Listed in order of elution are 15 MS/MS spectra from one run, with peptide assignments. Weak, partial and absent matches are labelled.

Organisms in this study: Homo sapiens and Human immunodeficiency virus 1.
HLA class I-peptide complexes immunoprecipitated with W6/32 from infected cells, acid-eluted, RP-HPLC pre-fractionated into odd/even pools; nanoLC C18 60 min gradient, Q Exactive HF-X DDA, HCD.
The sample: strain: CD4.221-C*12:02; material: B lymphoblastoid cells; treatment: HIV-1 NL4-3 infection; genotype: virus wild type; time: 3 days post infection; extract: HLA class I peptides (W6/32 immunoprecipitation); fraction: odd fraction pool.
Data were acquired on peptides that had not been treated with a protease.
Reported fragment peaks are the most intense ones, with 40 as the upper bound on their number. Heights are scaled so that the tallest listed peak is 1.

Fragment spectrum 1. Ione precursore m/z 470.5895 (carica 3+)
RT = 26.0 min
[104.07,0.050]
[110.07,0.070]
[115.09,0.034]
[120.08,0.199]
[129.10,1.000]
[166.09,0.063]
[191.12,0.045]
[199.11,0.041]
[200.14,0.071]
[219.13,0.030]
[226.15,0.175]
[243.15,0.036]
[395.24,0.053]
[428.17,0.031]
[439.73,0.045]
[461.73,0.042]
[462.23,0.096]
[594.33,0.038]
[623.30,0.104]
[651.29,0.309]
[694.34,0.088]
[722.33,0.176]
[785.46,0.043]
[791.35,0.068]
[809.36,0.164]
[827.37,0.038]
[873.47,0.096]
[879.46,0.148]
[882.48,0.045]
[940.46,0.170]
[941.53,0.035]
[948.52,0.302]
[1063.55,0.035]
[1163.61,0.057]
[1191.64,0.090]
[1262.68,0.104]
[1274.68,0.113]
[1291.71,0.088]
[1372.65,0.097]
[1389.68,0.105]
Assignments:
y4	594.33
y7 +PEK	948.52
y8 +D	1063.55
y9 +K	1191.64
y10 +A	1262.68
b4	462.23
a2	191.12
imm F	120.08
Rank 1: FAKDPEKQKRY (firm)

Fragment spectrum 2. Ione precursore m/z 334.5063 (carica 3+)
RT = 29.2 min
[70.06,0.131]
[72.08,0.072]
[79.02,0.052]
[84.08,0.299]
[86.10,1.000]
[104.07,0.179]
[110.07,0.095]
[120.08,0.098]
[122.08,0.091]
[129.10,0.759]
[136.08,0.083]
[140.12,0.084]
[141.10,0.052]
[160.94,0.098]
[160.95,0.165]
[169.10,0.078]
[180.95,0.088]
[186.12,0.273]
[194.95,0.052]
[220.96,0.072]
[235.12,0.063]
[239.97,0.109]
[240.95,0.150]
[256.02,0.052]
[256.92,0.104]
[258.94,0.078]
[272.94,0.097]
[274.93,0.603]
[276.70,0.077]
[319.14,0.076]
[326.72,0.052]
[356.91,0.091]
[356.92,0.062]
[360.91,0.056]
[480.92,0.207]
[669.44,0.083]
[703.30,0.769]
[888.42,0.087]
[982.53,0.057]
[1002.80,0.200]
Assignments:
y2 +HY	319.14
y6	703.30
y8 +GK	888.42
b3-H2O^2	141.10
imm P	70.06
imm K-NH3	84.08
imm L/I	86.10
imm H	110.07
imm Y	136.08
Rank 1: IGKPASEHY (fair) or KGLPSDFHT (speculative)

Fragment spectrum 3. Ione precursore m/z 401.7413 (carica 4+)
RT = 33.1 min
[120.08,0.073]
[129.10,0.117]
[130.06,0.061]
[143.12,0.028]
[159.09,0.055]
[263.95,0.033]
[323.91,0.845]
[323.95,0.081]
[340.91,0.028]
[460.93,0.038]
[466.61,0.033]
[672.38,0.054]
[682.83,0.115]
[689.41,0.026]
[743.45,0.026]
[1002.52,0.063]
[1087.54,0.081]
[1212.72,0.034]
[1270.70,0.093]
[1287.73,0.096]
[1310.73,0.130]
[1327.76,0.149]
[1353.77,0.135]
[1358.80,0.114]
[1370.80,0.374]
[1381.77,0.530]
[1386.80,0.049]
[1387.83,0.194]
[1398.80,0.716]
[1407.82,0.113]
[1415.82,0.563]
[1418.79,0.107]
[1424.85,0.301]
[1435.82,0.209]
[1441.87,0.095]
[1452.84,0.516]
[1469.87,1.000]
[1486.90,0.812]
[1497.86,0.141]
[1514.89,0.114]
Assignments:
b2^2 +KK	129.10
b5 +RFE	689.41
b11	1415.82
b12 +V	1514.89
b5-NH3	672.38
b9-H2O	1212.72
b10-NH3	1327.76
b11-NH3	1398.80
b12-NH3	1497.86
a11	1387.83
a12	1486.90
imm F	120.08
imm W	159.09
Rank 1: KKRFEVKKWNAVA (good)

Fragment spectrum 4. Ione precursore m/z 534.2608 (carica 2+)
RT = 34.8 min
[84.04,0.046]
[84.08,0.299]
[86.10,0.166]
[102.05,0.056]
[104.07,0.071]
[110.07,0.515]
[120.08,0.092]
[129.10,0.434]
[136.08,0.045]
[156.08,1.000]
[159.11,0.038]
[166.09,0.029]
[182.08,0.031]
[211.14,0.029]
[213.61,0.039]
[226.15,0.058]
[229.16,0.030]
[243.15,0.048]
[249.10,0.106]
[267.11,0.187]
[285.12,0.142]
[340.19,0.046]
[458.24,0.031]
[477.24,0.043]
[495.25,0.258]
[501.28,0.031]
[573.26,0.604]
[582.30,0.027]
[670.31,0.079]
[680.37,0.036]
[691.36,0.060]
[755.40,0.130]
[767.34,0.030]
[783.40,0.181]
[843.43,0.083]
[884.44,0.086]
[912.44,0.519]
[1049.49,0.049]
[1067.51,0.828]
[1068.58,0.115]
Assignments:
y1 +H	156.08
y2 +E	285.12
y4 +PL	495.25
b4	458.24
b5 +D	573.26
b6 +P	670.31
b7 +L	783.40
b8 +E	912.44
y2-H2O	267.11
y4-H2O	477.24
a2	159.11
a7	755.40
a8	884.44
prec	1067.51
internal PL	211.14
internal PLE	340.19
imm E-H2O	84.04
imm L/I	86.10
imm E	102.05
imm H	110.07
Rank 1: SVRDDPLEH (firm)

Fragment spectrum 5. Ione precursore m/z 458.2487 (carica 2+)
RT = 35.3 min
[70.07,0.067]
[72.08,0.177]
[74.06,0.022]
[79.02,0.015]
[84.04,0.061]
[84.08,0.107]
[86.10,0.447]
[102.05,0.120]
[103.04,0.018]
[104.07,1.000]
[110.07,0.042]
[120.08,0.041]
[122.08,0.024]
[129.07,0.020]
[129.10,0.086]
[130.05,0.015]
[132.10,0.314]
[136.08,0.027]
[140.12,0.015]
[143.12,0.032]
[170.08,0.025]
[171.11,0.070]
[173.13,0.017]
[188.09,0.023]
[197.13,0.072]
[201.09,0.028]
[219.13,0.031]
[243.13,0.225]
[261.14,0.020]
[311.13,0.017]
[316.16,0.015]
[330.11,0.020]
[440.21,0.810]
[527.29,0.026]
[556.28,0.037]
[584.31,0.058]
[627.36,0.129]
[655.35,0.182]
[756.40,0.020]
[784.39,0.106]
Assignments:
y1 +L	132.10
y2 +E	261.14
b2 +VA	171.11
b5 +REA	527.29
b6 +G	584.31
b7 +A	655.35
b8 +E	784.39
y2-H2O	243.13
a2	143.12
a7	627.36
a8	756.40
imm V	72.08
imm E-H2O	84.04
imm L/I	86.10
imm E	102.05
Rank 1: VAREAGAEL (good) or LERQGAEL (speculative)

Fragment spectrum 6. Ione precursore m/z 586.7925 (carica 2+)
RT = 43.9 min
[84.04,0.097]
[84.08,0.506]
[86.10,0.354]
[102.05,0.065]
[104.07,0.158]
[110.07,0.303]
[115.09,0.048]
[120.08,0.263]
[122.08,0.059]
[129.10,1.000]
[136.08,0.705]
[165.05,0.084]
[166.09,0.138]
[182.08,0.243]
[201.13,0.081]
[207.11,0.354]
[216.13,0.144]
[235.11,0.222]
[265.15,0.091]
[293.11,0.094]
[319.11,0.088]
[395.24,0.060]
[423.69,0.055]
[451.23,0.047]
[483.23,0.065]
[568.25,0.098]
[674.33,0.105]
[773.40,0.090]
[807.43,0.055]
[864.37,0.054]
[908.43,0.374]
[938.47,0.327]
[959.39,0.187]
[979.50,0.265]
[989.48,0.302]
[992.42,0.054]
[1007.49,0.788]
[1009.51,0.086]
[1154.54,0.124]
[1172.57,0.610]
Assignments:
y1 +F	166.09
y2 +V	265.15
y6	807.43
y7 +M	938.47
y8 +A	1009.51
b2 +YA	235.11
b7	908.43
b8 +V	1007.49
b8-H2O	989.48
a2	207.11
a8	979.50
prec	1172.57
imm E-H2O	84.04
imm K-NH3	84.08
imm E	102.05
imm F	120.08
imm Y	136.08
Rank 1: YAMEREKVF (firm)

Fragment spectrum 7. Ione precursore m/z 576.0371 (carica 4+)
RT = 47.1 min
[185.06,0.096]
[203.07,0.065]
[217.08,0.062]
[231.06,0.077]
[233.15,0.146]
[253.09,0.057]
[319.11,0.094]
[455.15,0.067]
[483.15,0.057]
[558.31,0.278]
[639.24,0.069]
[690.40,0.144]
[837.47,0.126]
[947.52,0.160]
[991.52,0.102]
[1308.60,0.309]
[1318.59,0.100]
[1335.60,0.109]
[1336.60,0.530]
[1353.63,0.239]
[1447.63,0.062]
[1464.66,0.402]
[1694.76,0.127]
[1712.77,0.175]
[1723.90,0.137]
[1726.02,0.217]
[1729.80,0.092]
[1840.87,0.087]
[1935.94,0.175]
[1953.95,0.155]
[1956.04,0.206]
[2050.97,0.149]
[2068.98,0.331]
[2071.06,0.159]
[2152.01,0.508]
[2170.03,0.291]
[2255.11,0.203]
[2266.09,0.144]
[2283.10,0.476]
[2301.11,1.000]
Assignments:
y2 +TI	233.15
y6	690.40
y7 +F	837.47
y16	1956.04
y17 +D	2071.06
b2 +DD	231.06
b4 +DH	483.15
b6 +GV	639.24
b11	1336.60
b12 +Q	1464.66
b14 +FT	1712.77
b15 +K	1840.87
b16 +I	1953.95
b17 +D	2068.98
b18 +T	2170.03
y8-H2O	947.52
b11-H2O	1318.59
b12-NH3	1447.63
b14-H2O	1694.76
b16-H2O	1935.94
b17-H2O	2050.97
b18-H2O	2152.01
a2	203.07
a4	455.15
a11	1308.60
prec	2301.11
internal DT	217.08
internal DH	253.09
Rank 1: DDDHGVKFREHQFTKIDTI (firm)

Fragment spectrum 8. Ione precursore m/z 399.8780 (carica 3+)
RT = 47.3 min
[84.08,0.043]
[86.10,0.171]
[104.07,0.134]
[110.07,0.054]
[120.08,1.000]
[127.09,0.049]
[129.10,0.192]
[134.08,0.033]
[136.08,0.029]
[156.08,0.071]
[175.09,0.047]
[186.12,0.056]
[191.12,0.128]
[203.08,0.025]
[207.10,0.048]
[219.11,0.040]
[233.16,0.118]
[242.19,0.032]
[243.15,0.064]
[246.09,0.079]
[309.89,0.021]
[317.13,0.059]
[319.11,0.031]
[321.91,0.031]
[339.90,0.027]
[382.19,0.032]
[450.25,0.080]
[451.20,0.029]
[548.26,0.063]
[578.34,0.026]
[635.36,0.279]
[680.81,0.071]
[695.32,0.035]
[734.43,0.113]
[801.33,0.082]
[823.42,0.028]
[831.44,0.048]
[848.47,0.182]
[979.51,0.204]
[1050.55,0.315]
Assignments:
y4	450.25
y5 +K	578.34
y6 +G	635.36
y7 +V	734.43
y8 +N	848.47
y9 +M	979.51
y10 +A	1050.55
b2 +FA	219.11
y8-NH3	831.44
a2	191.12
internal AM-CO	175.09
internal GK	186.12
internal AM	203.08
internal MN	246.09
internal AMN	317.13
imm K-NH3	84.08
imm F	120.08
Rank 1: FAMNVGKARGF (firm)

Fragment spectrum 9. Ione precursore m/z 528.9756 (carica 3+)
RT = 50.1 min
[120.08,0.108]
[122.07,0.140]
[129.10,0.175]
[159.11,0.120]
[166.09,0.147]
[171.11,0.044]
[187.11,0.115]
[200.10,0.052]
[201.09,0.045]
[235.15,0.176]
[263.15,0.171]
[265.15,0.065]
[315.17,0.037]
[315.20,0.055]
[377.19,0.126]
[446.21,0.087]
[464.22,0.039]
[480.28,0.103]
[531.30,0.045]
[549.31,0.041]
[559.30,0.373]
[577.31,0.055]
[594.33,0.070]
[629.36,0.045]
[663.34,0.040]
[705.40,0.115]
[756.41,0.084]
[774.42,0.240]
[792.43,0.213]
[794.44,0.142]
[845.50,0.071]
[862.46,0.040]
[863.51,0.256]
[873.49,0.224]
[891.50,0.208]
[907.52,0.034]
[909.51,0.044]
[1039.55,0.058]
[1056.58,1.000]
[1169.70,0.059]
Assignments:
b11	1169.70
y2-H2O	200.10
y2-NH3	201.09
imm F	120.08
Rank 1: KSPLFVGKVVNPTQA (tentative)

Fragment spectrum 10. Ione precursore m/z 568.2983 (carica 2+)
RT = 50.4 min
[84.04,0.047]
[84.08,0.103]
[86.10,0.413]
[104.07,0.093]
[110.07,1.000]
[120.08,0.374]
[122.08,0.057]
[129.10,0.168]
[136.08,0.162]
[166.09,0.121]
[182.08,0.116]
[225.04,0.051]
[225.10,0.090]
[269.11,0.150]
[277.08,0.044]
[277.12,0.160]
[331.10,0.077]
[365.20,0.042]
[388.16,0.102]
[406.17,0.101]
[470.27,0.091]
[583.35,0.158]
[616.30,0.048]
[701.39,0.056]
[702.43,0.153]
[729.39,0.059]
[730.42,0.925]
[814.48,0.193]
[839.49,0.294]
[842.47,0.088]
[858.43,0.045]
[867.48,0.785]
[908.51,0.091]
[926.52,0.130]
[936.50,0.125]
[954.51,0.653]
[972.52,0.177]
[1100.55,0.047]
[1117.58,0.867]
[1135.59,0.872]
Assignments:
y1 +Y	182.08
y2 +S	269.11
y3 +H	406.17
b4	470.27
b5 +L	583.35
b6 +F	730.42
b7 +H	867.48
b8 +S	954.51
y3-H2O	388.16
b8-H2O	936.50
a6	702.43
a7	839.49
a8	926.52
prec	1135.59
internal HS	225.10
imm E-H2O	84.04
imm L/I	86.10
imm H	110.07
imm F	120.08
imm Y	136.08
Rank 1: RAIELFHSY (firm)

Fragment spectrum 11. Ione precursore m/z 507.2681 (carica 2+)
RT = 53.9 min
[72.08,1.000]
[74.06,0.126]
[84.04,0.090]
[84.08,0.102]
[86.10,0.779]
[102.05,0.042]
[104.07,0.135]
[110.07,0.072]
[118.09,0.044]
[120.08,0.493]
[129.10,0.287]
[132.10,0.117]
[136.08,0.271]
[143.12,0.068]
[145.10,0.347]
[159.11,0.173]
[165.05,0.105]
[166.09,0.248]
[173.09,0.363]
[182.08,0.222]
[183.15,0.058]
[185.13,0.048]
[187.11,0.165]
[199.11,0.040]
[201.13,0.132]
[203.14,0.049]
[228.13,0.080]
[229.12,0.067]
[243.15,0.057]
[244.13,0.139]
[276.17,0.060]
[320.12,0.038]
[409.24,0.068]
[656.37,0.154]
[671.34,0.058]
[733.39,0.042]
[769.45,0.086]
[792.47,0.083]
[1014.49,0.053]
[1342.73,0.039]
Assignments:
y1 +Y	182.08
y3 +KV	409.24
b2 +VS	187.11
b3 +G	244.13
b7	733.39
a2	159.11
internal GDF	320.12
imm V	72.08
imm K-NH3	84.08
imm F	120.08
imm Y	136.08
Rank 1: VSGDFVKVY (good)

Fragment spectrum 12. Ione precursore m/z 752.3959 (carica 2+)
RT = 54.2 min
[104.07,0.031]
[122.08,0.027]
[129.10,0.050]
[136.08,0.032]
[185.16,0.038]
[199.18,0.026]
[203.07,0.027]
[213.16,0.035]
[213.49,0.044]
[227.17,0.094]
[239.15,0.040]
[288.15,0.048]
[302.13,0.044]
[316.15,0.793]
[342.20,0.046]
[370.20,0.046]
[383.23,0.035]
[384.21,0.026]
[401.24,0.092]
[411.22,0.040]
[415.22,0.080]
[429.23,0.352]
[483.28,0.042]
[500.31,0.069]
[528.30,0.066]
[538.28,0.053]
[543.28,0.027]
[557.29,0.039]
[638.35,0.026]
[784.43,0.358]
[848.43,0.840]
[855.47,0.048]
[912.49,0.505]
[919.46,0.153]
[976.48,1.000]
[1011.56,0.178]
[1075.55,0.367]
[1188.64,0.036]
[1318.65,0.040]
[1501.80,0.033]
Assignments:
y7	848.43
y8 +A	919.46
y9 +G	976.48
y10 +V	1075.55
y10^2	538.28
y11 +L	1188.64
b2 +SD	203.07
b3 +L	316.15
b4 +L	429.23
b5 +V	528.30
y7-CH4SO	784.43
y8-CH4SO	855.47
y9-CH4SO	912.49
y10-CH4SO	1011.56
b4-H2O	411.22
b7-H2O	638.35
a3	288.15
a4	401.24
a5	500.31
internal LV-CO	185.16
internal LL-CO	199.18
internal LV	213.16
internal LL	227.17
internal DLL	342.20
Rank 1: SDLLVGAPM(ox)QSTIR (good)

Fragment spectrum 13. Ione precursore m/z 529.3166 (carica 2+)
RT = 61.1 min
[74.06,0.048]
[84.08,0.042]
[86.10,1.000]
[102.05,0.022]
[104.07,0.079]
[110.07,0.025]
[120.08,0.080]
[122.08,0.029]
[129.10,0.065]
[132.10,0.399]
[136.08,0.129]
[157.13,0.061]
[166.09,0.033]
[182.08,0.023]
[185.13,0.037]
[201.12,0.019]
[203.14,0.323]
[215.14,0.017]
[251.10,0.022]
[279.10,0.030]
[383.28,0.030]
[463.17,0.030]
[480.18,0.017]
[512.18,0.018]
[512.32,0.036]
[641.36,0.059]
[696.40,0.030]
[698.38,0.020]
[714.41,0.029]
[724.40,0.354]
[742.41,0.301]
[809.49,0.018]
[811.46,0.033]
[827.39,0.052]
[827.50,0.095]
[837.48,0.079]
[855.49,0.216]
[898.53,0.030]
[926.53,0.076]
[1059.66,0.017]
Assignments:
y1 +L	132.10
y2 +A	203.14
b3 +RII	383.28
b4 +E	512.32
b5 +E	641.36
b6 +T	742.41
b7 +L	855.49
b8 +A	926.53
y2-H2O	185.13
b6-H2O	724.40
b7-H2O	837.48
a6	714.41
a7	827.50
a8	898.53
internal TL	215.14
imm T	74.06
imm L/I	86.10
imm E	102.05
Rank 1: RIIEETLAL (firm)

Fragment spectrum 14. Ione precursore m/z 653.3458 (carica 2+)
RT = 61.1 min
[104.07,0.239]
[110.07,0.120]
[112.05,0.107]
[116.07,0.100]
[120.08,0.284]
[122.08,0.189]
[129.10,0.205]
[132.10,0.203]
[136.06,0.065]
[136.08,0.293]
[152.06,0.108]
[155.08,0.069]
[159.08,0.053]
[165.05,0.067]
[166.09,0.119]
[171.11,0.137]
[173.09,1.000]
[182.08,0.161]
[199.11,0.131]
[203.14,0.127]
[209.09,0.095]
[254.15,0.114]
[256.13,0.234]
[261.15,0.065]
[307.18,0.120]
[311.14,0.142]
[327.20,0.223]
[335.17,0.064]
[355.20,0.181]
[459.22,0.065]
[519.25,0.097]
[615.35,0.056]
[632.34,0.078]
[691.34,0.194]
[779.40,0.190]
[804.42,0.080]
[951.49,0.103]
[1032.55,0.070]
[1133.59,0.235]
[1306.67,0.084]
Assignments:
y2 +PG	173.09
y7	691.34
y8 +I	804.42
y9 +F	951.49
b2 +TP	199.11
b3 +G	256.13
b4 +V	355.20
b6 +FI	615.35
b11	1133.59
y2-H2O	155.08
y10-H2O	1032.55
a2	171.11
a4	327.20
internal PGV	254.15
imm F	120.08
Rank 1: TPGVFIGKGFEPG (firm)

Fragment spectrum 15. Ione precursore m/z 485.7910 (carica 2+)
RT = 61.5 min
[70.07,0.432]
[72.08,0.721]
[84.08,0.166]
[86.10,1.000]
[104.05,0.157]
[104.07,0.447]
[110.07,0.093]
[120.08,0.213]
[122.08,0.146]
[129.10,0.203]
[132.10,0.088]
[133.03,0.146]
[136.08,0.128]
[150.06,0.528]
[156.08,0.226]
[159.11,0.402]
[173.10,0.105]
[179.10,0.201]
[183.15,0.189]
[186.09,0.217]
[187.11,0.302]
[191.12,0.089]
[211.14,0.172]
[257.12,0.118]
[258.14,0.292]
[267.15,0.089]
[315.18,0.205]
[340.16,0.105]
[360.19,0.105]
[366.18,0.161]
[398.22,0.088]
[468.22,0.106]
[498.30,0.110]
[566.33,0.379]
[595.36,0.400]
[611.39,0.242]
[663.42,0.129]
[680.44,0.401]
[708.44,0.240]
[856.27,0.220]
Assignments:
y1 +M	150.06
y3 +PI	360.19
b2 +NA	186.09
b3 +A	257.12
b5 +KI	498.30
b6 +L	611.39
b7 +P	708.44
a7	680.44
imm P	70.07
imm K-NH3	84.08
imm L/I	86.10
imm M	104.05
Rank 1: NAAKILPIM (firm)